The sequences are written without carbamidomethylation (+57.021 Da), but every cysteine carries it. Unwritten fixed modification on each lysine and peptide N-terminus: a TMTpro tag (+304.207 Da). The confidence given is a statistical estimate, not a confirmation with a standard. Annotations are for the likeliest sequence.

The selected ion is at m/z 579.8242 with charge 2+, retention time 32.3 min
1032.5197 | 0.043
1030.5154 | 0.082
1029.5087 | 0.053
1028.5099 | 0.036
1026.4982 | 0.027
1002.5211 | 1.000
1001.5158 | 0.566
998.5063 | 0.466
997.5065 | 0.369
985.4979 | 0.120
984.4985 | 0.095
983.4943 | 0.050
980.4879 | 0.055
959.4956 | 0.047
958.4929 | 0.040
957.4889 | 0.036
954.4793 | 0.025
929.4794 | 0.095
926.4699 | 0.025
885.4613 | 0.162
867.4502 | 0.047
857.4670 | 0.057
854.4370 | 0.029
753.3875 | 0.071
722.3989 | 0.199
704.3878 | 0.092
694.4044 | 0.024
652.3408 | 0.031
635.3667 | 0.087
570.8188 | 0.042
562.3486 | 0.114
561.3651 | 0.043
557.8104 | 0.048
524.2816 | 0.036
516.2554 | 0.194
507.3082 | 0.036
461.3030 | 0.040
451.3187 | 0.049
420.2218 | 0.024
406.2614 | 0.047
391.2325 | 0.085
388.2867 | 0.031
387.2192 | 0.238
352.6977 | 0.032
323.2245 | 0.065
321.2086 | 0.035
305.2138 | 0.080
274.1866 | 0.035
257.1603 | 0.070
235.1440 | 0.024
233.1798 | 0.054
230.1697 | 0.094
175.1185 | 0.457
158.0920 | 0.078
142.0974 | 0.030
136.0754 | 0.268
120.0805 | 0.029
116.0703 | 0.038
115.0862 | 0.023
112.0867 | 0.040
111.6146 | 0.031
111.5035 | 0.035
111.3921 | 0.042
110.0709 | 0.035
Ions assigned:
y1 175.1185
y2 274.1866
y4 524.2816
y5 652.3408
y6 753.3875
b1 406.2614
b2 507.3082
b3 635.3667
b4 722.3989
b5 885.4613
y1-NH3 158.0920
y2-NH3 257.1603
y3-NH3 420.2218
b4-H2O 704.3878
b5-H2O 867.4502
a4 694.4044
a5 857.4670
precursor-H2O++ 570.8188
Imm-R-NH3 112.0867
Imm-Y 136.0754
intact tag 305.2138
Top candidate: TTQSYVR - 0.99
Modifications: only the fixed ones
Molecular formula: C44[13C]7H84N12[15N]2O16
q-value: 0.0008
Protein: Neurotrophic factor BDNF precursor form (BDNF, P23560)
Location: 210-216
Organism: Homo sapiens
Residues whose order the peaks leave open: none

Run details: In terms of species, the sample is from Homo sapiens. Cleavage enzyme: trypsin. Measured on Orbitrap Exploris 480 (HCD).